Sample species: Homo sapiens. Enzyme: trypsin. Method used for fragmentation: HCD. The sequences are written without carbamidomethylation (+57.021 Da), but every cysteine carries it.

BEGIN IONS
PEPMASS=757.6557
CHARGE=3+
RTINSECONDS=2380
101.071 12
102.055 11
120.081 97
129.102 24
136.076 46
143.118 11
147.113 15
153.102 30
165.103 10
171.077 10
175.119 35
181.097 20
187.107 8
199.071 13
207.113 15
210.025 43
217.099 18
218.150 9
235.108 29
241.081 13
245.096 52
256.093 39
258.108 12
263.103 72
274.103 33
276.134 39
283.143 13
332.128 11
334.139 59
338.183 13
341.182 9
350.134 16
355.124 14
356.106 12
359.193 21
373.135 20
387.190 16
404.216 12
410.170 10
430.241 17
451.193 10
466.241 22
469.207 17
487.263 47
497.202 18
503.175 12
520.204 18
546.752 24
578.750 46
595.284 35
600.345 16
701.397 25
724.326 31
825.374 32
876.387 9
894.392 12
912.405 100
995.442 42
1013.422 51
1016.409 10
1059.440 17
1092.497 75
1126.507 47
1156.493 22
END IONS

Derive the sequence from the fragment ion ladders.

The neutral mass is 2269.945 Da for the 3+ precursor at m/z 757.6557.

y series, C-terminal residue first, counted from water plus a proton (19.018):
y1 175.119: +156.101 = R
y2 338.183: +163.064 = Y
y3 466.241: +128.058 = Q
y4 595.284: +129.043 = E
y5 724.326: +129.042 = E
y6 825.374: +101.048 = T
y7 912.405: +87.031 = S
y8 1059.440: +147.035 = M(+15.99)
y9 1156.493: +97.053 = P
Delta (MH+ - last y): 1114.46 = an open gap

b ions: N-terminus first, starting mass one proton (1.007):
b2 263.103: +262.096 = a gap that could be D + F, or M + M
b3 334.139: +71.036 = A
b4 497.202: +163.063 = Y
b ion 1016.409: +519.207 = an open gap

Given the precursor mass, the b ion at 1016.409 and the y ion at 1156.493 break bonds that are 99.06 apart: V

Reading, N- to C-terminus: [262.096]AY[519.207]VPM[Oxidation]STEEQYR (unresolved stretches are given as masses).

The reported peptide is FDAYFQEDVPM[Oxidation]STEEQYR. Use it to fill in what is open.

Gap 262.096 -> FD (262.095)
Gap 519.207 -> FQED (519.197)
The whole peptide comes to 2269.947 Da, against 2269.945 measured.

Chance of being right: 99%
Labelled peaks:
- imm(Q), 101.071
- imm(E), 102.055
- imm(F), 120.081
- imm(Y), 136.076
- y1, 175.119
- int. PM[Oxidation]-CO, 217.099
- a2, 235.108
- int. PM[Oxidation], 245.096
- int. QE, 258.108
- b2, 263.103
- int. FQ, 276.134
- int. PM[Oxidation]S, 332.128
- b3, 334.139
- y2, 338.183
- int. DAY, 350.134
- int. QED-H2O, 355.124
- int. QED, 373.135
- y3, 466.241
- a4, 469.207
- b4, 497.202
- int. FQED, 520.204
- y9-CH4SO 2+, 546.752
- y9 2+, 578.750
- y4, 595.284
- y5, 724.326
- y6, 825.374
- y7-H2O, 894.392
- y7, 912.405
- y8-CH4SO, 995.442
- b8, 1016.409
- y8, 1059.440
- y9-CH4SO, 1092.497
- y9, 1156.493